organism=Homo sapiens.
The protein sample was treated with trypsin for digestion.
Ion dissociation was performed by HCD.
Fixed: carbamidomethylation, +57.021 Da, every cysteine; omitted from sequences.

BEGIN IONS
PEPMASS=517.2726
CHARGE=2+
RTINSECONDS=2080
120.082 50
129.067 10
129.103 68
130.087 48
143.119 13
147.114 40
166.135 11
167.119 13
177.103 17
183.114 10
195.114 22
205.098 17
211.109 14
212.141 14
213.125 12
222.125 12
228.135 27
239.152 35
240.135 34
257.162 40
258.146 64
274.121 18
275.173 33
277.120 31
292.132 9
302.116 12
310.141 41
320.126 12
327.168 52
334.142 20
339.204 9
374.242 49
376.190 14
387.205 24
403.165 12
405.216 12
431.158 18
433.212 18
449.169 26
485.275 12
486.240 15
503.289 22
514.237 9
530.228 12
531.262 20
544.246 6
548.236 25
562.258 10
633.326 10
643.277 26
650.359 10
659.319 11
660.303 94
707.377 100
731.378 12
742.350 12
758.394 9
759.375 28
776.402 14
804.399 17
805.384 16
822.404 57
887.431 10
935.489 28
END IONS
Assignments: y1 147.114, y2 275.173, y3 374.242, y4 503.289, y5 650.359, y6 707.377, b2 213.125, b3 327.168, b5 531.262, b6 660.303, b7 759.375, b8 887.431, y1-H2O 129.103, y1-NH3 130.087, y2-H2O 257.162, y2-NH3 258.146, y4-H2O 485.275, y5-NH3 633.326, y7-NH3 804.399, b2-H2O 195.114, b3-NH3 310.141, b5-NH3 514.237, b6-NH3 643.277, b7-NH3 742.350, a7 731.378, int GF-CO 177.103, int GF 205.098, int IN 228.135, int FE 277.120, int GFE 334.142, int FEV 376.190, int GFEV 433.212, Imm-F 120.082
Ranked matches: {"[Acetyl]-GINGFEVQK": "confident, 99%"}
Modified residues: acetylation on the N-terminus
Elemental formula: C46H72N12O15
Error: +6.4 ppm
Intensity explained: 67%
Bond coverage: 7 of 8
Species: Homo sapiens
Precursor neutral mass: 1032.531 Da